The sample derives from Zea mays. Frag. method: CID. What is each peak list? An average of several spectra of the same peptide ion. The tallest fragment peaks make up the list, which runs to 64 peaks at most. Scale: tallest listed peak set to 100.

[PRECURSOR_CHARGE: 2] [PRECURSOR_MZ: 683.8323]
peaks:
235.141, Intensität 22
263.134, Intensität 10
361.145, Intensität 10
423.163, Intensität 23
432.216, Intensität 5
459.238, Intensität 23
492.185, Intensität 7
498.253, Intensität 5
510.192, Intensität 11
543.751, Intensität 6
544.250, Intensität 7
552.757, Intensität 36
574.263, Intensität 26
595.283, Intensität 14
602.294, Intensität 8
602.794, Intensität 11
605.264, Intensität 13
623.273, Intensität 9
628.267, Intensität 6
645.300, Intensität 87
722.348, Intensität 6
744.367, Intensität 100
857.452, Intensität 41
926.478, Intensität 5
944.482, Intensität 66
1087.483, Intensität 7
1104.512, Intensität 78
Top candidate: YVC[Carbamidomethyl]SLVADFHR, probability 0.99
Modified residues: carbamidomethylation on C3; Formula: C61H91N17O17S; Theoretical neutral mass: 1365.6500 Da; Bonds covered: 8 of 10; Order not shown by the fragments: F9-R11
Fragment matches: 235.141 = a2 | 263.134 = b2 | 361.145 = C[Carbamidomethyl]SL internal | 423.163 = b3 | 459.238 = y3 | 492.185 = b4-H2O | 510.192 = b4 | 543.751 = y9-H2O++ | 544.250 = y9-NH3++ | 552.757 = y9++ | 574.263 = y4 | 595.283 = a5 | 602.294 = y10++ | 602.794 = y10++ 13C | 605.264 = b5-H2O | 623.273 = b5 | 628.267 = y5-NH3 | 645.300 = y5 | 722.348 = b6 | 744.367 = y6 | 857.452 = y7 | 926.478 = y8-H2O | 944.482 = y8 | 1087.483 = y9-NH3 | 1104.512 = y9